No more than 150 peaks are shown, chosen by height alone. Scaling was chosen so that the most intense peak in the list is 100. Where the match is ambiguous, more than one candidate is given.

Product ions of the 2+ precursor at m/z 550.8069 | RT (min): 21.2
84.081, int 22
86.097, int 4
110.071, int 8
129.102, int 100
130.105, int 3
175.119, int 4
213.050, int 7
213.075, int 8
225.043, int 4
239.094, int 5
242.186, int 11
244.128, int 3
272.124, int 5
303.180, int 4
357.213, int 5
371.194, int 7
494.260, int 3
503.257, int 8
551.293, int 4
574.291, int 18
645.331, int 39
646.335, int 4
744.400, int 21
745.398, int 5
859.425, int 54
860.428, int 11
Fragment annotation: 175.119 y1 +R, 303.180 y3 +AG, 503.257 y5 +AE, 574.291 y6 +A, 645.331 y7 +A, 744.400 y8 +V, 859.425 y9 +D, 494.260 y10(2+) +K, 242.186 b2 +LK, 357.213 b3 +D, 244.128 internal KD, 272.124 internal AAE, 84.081 imm K-NH3, 86.097 imm L/I, 646.335 y7 isotope, 745.398 y8 isotope, 860.428 y9 isotope
Sequence: LKDVAAAEAGR
Confidence: 0.99
Lower-ranked matches: none found
PTMs: none | Formula: C46H81N15O16 | Theoretical neutral mass: 1099.5986 Da | Mass error: +0.6 ppm | Share of listed intensity explained: 60% | Cleavages seen: 8 of 10 | Residues whose order the peaks leave open: A7-E8, A9-G10

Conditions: The sample under study is from Dreissena polymorpha. The enzyme used for digestion was trypsin. Spectra from Q Exactive HF.